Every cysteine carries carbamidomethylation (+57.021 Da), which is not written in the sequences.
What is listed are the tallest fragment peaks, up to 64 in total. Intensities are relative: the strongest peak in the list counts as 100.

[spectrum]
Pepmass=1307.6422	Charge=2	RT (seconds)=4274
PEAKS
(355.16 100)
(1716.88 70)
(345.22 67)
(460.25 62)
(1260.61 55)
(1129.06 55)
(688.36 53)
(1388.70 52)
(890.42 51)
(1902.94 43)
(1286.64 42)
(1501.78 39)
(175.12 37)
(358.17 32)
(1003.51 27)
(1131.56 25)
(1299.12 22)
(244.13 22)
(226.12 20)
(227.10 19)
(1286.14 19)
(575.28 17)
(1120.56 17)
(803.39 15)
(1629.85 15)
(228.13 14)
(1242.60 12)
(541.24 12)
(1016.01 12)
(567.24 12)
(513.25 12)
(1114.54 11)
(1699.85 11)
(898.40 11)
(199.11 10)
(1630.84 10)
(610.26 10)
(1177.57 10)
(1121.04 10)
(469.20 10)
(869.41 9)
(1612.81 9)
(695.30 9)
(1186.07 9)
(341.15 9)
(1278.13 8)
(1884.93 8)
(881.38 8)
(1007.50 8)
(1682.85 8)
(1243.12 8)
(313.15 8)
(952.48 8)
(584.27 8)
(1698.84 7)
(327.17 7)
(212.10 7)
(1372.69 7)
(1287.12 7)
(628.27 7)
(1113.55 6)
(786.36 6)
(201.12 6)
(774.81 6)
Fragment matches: y1 at 175.12 | y3 at 345.22 | y4 at 460.25 | y5 at 575.28 | y6 at 688.36 | y7 at 803.39 | y8 at 890.42 | y9 at 1003.51 | y10 at 1131.56 | y11 at 1260.61 | y12 at 1388.70 | y13 at 1501.78 | y14 at 1629.85 | y15 at 1716.88 | y16 at 1902.94 | y17++ at 1016.01 | y19++ at 1129.06 | y20++ at 1186.07 | b2 at 244.13 | b3 at 358.17 | b5 at 584.27 | b7 at 898.40 | y7-NH3 at 786.36 | y10-H2O at 1113.55 | y10-NH3 at 1114.54 | y14-NH3 at 1612.81 | y15-NH3 at 1699.85 | y16-H2O at 1884.93 | y17-NH3++ at 1007.50 | y20-NH3++ at 1177.57 | b2-H2O at 226.12 | b3-NH3 at 341.15 | b5-NH3 at 567.24 | b6-NH3 at 695.30 | b7-NH3 at 881.38 | p-NH3++ at 1299.12 | internal-PE-CO at 199.11 | internal-IS at 201.12 | internal-NP at 212.10 | internal-PE at 227.10 | internal-LN at 228.13 | internal-PEQ at 355.16 | internal-NPEQ at 469.20 | internal-PEQW at 541.24 | internal-PEQWS at 628.27
Candidate sequences: {"(+43.01)-SLNPEQWSQLKEQISDIDDAVR": 0.99}
Modifications: carbamylation on the N-terminus
Formula: C111H176N32O41
Theoretical neutral mass: 2613.2671 Da
Bond coverage: 18 of 21
Measured neutral mass: 2613.270 Da
Order not fixed by the main ion series: S1-L2, P4-E5, A20-V21

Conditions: Origin (species): Homo sapiens. Peptide fragmentation: HCD.